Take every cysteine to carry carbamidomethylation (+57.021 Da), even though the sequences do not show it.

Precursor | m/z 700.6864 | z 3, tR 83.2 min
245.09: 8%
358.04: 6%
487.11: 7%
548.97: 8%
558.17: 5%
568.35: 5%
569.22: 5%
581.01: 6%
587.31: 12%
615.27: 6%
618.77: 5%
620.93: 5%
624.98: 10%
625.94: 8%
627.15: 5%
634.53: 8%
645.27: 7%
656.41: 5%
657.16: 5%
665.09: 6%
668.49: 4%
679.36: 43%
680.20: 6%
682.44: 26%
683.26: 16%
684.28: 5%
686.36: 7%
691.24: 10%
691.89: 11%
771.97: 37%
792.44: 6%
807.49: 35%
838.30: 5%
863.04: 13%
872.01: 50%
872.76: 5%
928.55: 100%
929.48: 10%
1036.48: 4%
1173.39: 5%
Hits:
1. (+26.02)-AM(+15.99)IEAGAAAVHFEDQLASVK - 90%
Modifications: an acetaldehyde adduct on the N-terminus and oxidation on M2
Calculated monoisotopic mass: 2099.0357 Da
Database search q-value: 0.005
Species: Escherichia coli
Order taken from the database: A1-M2, A8-H11, F12-D14, L16-K20
Peak identities: 245.09: b2, 358.04: b3, 487.11: b4, 558.17: b5, 587.31: y10++ or a6, 615.27: b6, 645.27: y6, 686.36: b7, 771.97: y15++, 792.44: b15++, 807.49: y16++, 863.04: y17-H2O++, 872.01: y17++, 928.55: y18++, 1036.48: y9

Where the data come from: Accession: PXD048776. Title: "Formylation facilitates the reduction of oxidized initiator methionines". The analysed material came from Escherichia coli. The sample: method: C18 nanoLC, Orbitrap Fusion Lumos, positive mode, DDA CID. The protease here was trypsin. Ions fragmented via CID. Fragments were measured at unit resolution, so match them within 0.5 m/z.